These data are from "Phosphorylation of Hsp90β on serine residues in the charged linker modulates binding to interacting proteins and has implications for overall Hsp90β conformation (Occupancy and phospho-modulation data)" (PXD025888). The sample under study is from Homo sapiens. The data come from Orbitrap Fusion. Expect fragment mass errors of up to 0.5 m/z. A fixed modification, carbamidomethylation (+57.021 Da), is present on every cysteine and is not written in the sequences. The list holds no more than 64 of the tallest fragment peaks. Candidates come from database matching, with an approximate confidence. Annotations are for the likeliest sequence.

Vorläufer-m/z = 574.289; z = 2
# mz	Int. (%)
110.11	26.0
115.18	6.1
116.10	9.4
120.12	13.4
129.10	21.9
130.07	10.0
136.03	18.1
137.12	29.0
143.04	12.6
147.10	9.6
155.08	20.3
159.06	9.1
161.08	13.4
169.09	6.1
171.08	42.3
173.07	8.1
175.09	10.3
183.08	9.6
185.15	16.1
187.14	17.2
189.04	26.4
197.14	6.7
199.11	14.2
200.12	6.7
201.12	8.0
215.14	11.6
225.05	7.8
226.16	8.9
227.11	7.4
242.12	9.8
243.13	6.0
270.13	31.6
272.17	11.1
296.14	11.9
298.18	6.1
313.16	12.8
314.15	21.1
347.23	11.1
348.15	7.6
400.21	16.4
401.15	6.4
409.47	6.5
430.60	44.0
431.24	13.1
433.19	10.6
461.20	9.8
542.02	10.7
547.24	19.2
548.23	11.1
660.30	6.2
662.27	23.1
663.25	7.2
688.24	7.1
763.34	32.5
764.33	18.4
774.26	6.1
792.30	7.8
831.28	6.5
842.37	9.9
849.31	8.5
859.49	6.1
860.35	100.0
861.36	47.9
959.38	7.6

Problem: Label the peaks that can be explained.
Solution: 120.12 -> Imm-F; 137.12 -> y1-H2O; 155.08 -> y1; 161.08 -> a2; 171.08 -> b2-H2O; 189.04 -> b2; 226.16 -> y2; 270.13 -> b3-H2O; 296.14 -> y3-NH3; 313.16 -> y3; 400.21 -> y4; 430.60 -> y8²⁺; 547.24 -> y5; 662.27 -> y6; 663.25 -> y6 13C; 763.34 -> y7; 764.33 -> y7 13C; 842.37 -> y8-H2O; 860.35 -> y8; 861.36 -> y8 13C; 959.38 -> y9

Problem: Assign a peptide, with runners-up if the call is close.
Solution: STVPTDFSSAK(+8) [almost certain]

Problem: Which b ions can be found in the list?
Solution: b2.

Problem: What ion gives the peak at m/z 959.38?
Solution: The signal at m/z 959.38 corresponds to y9, namely the last 9 residues (VPTDFSSAK), charge 1+.

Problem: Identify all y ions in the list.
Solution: y1, y2, y3, y4, y5, y6, y7, y8 and y9.

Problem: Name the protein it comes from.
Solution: Leukocyte surface antigen CD47 (CD47, Q08722), residues 75 to 85.